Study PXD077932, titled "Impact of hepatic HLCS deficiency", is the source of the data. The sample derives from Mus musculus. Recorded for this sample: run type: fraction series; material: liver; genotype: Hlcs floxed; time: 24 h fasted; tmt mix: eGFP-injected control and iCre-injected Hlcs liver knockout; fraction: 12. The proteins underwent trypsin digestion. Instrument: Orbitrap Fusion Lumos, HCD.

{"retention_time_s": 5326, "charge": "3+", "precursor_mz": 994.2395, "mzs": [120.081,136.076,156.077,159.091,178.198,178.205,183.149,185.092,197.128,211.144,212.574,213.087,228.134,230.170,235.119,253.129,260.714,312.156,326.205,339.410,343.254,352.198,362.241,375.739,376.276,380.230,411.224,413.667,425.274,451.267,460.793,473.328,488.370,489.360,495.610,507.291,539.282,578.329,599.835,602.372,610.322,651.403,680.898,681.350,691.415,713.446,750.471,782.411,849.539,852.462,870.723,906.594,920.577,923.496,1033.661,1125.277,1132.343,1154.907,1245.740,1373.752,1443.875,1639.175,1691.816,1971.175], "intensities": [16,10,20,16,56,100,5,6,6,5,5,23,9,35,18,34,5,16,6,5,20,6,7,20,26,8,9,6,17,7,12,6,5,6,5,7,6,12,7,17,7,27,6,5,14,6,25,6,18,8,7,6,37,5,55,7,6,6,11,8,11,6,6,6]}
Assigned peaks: {"y(1) +H": 156.077, "y(2) +P": 253.129, "y(3) +V": 352.198, "y(4) +V": 451.267, "b(1) +(tmt)-L": 343.254, "b(4) +PPN": 651.403, "b(5) +V": 750.471, "b(6) +V": 849.539, "b(7) +A": 920.577, "b(8) +I": 1033.661, "b(10) +PD": 1245.740, "b(12) +VV": 1443.875, "y(2)-H2O": 235.119, "internal-PDV": 312.156, "internal-PDVV": 411.224, "internal-PPNVV": 507.291, "internal-PDVVQ": 539.282, "internal-PPNVVA": 578.329, "internal-PDVVQA": 610.322, "immonium F": 120.081, "tag ion": 230.170}
Proposed sequence: (tmt)-LPPNVVAIPDVVQAATGADILVFVVPH - 90%
PTMs: a TMT 6/10/11-plex tag on the N-terminus | Molecular formula: C137[13C]4H227N32[15N]O37 | Precursor mass error: -1.1 ppm | Share of listed intensity explained: 44% | Bonds covered: 12 of 26 | Peptide ends: one end was not made by the enzyme